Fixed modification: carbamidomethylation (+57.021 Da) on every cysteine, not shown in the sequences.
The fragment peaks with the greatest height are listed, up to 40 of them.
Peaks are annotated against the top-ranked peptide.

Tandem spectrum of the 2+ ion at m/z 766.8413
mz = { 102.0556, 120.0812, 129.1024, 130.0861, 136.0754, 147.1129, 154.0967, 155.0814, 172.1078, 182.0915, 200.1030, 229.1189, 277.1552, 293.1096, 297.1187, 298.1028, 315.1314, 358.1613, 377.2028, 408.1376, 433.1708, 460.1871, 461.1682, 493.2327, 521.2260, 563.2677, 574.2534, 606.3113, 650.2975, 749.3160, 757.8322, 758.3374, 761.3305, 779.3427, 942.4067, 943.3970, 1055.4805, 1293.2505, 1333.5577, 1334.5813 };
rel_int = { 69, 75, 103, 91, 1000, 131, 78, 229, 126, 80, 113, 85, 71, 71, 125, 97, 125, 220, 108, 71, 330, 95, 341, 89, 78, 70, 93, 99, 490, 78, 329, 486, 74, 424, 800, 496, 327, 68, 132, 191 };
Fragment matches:
y1 +K	147.1129
y3 +TE	377.2028
y5 +GE	563.2677
y6 +S	650.2975
y7 +E	779.3427
y8 +Y	942.4067
y9 +L	1055.4805
b2 +QA	200.1030
b3 +D	315.1314
y1-H2O	129.1024
y1-NH3	130.0861
y7-H2O	761.3305
b2-H2O	182.0915
b3-H2O	297.1187
b3-NH3	298.1028
b4-H2O	460.1871
b4-NH3	461.1682
b5-NH3	574.2534
a2	172.1078
prec-H2O^2	757.8322
internal-YL	277.1552
internal-LYES	493.2327
E immonium	102.0556
Y immonium	136.0754
prec-H2O^2 13C	758.3374
Peptide call: QADYLYESGETEK (confidence 99%)
Mass error: +0.1 ppm; Protein: Regulator of microtubule dynamics protein 1 (RMDN1, Q96DB5); Neutral mass: 1531.668 Da; Order not shown by the fragments: Q1-A2, G9-E10, T11-E12

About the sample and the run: This sample is of Homo sapiens origin. The sample: method: Q Exactive, LC-MS/MS. Fragmentation was carried out by HCD.